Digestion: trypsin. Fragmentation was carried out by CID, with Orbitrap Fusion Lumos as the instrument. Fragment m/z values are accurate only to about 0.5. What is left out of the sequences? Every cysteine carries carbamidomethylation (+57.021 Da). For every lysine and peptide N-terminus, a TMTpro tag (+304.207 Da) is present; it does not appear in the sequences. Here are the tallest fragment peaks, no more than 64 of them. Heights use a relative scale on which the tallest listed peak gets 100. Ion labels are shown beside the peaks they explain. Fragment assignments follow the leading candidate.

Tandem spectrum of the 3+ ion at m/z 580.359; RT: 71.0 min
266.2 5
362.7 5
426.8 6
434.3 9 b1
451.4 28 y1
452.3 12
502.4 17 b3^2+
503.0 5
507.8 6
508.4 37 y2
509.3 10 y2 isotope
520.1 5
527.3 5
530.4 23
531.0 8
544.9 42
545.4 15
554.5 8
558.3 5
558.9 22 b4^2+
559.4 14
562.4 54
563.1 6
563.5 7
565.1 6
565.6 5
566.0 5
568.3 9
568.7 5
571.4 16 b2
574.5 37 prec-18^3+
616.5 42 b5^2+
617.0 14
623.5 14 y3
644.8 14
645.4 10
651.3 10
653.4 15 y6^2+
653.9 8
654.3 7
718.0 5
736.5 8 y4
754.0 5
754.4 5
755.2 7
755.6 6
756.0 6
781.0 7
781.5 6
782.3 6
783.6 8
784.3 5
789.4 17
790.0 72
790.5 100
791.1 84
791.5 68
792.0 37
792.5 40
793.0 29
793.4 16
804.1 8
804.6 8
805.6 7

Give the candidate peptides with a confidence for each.
EHKLDGK [99%]